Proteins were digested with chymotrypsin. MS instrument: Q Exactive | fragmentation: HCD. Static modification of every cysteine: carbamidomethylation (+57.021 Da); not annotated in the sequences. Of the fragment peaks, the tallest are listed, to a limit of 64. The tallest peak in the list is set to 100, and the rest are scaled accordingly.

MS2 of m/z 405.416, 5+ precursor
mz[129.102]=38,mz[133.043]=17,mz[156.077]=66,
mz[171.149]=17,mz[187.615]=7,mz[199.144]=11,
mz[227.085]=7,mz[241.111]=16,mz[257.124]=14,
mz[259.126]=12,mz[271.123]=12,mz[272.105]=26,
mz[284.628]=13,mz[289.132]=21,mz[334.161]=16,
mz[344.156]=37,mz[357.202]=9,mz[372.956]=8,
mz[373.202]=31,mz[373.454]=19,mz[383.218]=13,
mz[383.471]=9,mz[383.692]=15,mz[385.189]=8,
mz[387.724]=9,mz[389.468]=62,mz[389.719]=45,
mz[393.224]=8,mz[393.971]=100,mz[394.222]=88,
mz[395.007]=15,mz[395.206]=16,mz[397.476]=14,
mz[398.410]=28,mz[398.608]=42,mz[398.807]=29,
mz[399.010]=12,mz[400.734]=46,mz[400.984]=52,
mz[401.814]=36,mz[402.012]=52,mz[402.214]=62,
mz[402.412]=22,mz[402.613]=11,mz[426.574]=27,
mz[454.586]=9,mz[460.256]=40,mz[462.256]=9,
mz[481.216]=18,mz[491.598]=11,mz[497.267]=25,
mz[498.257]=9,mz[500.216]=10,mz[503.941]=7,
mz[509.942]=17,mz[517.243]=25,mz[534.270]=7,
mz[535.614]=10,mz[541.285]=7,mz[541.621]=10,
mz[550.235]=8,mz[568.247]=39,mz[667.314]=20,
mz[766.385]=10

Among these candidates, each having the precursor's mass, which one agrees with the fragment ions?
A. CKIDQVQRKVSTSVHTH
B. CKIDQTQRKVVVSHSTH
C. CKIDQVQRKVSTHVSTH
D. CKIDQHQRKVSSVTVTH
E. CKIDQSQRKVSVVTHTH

CKIDQTQRKVVVSHSTH, option B.

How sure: 99%
Peak assignments: y1 156.077 | y2 257.124 | y3 344.156 | y4 481.216 | y4^2+ 241.111 | y5 568.247 | y5^2+ 284.628 | y6 667.314 | y6^2+ 334.161 | y7 766.385 | y7^2+ 383.692 | y11^3+ 426.574 | y12^3+ 460.256 | y14^3+ 541.285 | b2 289.132 | b3 402.214 | b4 517.243 | b4^2+ 259.126 | y5-H2O 550.235 | b2-H2O 271.123 | b2-NH3 272.105 | b3-NH3 385.189 | b4-NH3 500.216 | a1 133.043 | precursor-H2O^5+ 401.814 | precursor-NH3^5+ 402.012 | internal VV-CO 171.149 | internal VV 199.144 | y14^3+ isotope 541.621